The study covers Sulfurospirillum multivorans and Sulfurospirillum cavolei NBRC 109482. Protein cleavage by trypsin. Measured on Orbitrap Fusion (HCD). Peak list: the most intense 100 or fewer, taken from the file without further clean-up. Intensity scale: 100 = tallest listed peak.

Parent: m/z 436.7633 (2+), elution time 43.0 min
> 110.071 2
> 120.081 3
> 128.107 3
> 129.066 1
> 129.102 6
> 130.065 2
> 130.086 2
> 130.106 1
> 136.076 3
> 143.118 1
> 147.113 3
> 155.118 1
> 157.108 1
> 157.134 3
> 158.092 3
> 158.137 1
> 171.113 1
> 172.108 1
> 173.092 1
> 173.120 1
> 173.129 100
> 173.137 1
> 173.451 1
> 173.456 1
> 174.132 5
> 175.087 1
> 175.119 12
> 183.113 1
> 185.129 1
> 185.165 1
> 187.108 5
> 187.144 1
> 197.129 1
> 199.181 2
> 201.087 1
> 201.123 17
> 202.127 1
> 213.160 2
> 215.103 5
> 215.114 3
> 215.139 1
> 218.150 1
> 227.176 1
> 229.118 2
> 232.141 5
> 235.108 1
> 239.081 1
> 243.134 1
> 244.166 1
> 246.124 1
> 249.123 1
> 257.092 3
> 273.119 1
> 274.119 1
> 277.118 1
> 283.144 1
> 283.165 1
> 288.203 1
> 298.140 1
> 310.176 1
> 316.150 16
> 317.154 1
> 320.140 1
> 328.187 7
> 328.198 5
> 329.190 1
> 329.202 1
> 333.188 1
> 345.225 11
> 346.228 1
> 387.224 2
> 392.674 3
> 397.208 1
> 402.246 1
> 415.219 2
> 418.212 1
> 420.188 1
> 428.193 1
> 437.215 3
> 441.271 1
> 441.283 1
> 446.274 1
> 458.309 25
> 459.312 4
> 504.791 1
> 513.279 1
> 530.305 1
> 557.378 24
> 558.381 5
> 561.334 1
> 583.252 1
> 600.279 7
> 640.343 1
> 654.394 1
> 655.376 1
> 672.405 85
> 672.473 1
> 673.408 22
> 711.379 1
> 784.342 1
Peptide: SLDVIIGR [favoured] / SIDVIIGR [outside chance]
Leucine and isoleucine cannot be told apart here.
Fragment ions under the best match:
| m/z | ion |
|---|---|
| 143.118 | internal-IG-CO |
| 157.108 | y1-H2O+ |
| 158.092 | y1-NH3+ |
| 171.113 | internal-IG |
| 173.129 | a2+ |
| 175.119 | y1+ |
| 183.113 | b2-H2O+ |
| 185.165 | internal-VI-CO |
| 187.108 | internal-DV-CO |
| 199.181 | internal-II-CO |
| 201.123 | b2+ |
| 202.127 | b2+ iso1 |
| 213.160 | internal-VI |
| 215.103 | internal-DV |
| 215.114 | y2-NH3+ |
| 227.176 | internal-II |
| 229.118 | internal-LD |
| 232.141 | y2+ |
| 298.140 | b3-H2O+ |
| 316.150 | b3+ |
| 317.154 | b3+ iso1 |
| 328.187 | internal-LDV |
| 328.198 | y3-NH3+ |
| 329.190 | internal-LDV iso1 |
| 329.202 | y3-NH3+ iso1 |
| 345.225 | y3+ |
| 346.228 | y3+ iso1 |
| 387.224 | a4+ |
| 397.208 | b4-H2O+ |
| 415.219 | b4+ |
| 441.271 | internal-LDVI |
| 441.283 | y4-NH3+ |
| 458.309 | y4+ |
| 459.312 | y4+ iso1 |
| 557.378 | y5+ |
| 558.381 | y5+ iso1 |
| 654.394 | y6-H2O+ |
| 655.376 | y6-NH3+ |
| 672.405 | y6+ |
| 673.408 | y6+ iso1 |